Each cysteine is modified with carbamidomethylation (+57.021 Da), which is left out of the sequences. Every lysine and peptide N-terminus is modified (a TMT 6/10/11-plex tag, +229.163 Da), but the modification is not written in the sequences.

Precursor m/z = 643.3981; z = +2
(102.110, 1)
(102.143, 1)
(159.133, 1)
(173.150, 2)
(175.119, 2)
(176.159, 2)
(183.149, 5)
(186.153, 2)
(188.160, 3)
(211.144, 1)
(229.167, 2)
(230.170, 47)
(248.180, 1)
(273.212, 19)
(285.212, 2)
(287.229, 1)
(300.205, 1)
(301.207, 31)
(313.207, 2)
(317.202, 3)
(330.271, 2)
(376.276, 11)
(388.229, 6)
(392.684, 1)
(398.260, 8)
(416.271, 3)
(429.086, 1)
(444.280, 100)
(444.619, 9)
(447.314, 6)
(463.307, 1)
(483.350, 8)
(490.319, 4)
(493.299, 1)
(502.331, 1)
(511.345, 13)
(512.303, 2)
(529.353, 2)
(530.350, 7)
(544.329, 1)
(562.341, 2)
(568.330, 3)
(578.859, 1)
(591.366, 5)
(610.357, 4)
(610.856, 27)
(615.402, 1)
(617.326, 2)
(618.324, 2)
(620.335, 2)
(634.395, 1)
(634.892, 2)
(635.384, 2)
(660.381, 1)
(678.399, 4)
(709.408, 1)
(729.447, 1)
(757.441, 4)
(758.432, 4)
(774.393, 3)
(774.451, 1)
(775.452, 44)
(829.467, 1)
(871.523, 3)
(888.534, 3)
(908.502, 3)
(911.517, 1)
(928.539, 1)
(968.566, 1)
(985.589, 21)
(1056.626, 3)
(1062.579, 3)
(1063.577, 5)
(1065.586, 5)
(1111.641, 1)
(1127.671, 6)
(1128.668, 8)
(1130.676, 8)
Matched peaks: 376.28 y1, 490.32 y2, 591.37 y3, 678.40 y4, 775.45 y5, 388.23 y5 2+, 888.53 y6, 985.59 y7, 493.30 y7 2+, 301.21 b1, 398.26 b2, 511.35 b3, 757.44 y5-H2O, 758.43 y5-NH3, 968.57 y7-NH3, 273.21 a1, 483.35 a3, 634.40 prec-H2O 2+, 230.17 tag ion, 634.89 prec-H2O 2+ 13C
Leading candidate: APIPSTNK
How sure: 99%
Modifications: only the fixed ones
Calculated monoisotopic mass: 1284.7807 Da
Explained intensity: 47%
Backbone bonds with an ion: 7 of 7
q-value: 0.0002
Source protein: Mannosidase beta like (Manbal, A0A8I5ZL12)
Position in protein: 111-118
Observed mass: 1284.782 Da

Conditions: Sample origin: Rattus norvegicus. Experimental condition: strain: INS-1E; material: cell lysate; medium: Krebs-Ringer bicarbonate HEPES buffer; multiplexed conditions: high glucose 16.7 mM and low glucose 2.5 mM at 5, 30 and 60 min. Digestion enzyme: trypsin. Tandem mass spectra were obtained on LTQ Orbitrap Elite.